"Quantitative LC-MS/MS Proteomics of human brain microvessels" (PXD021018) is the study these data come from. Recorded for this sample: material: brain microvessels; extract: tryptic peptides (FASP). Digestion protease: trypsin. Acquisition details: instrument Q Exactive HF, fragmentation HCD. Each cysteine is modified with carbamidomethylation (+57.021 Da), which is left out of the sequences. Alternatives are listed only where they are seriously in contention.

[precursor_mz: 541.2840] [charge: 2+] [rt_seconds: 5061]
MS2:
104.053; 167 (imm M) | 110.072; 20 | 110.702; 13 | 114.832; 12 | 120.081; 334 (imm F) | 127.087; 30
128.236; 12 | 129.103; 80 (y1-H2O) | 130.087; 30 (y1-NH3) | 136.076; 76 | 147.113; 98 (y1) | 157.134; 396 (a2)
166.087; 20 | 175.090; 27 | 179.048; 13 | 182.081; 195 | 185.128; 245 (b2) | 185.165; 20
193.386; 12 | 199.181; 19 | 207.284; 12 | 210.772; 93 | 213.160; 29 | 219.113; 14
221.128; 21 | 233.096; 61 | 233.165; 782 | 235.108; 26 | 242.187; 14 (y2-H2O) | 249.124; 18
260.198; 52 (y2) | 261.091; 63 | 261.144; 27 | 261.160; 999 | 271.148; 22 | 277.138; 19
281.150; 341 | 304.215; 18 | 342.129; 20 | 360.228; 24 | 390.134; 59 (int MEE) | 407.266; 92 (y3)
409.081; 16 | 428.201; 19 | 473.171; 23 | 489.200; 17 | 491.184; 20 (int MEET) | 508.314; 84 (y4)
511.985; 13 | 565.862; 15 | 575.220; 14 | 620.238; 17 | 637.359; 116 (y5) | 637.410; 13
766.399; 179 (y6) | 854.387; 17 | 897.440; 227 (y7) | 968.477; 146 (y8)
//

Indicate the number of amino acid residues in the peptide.
It contains 9 residues.

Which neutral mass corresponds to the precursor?
1080.553 Da, calculated as (m/z − 1.00728) × 2.

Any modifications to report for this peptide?
Nope.

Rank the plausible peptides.
LAMEETFLK (confidence 0.99)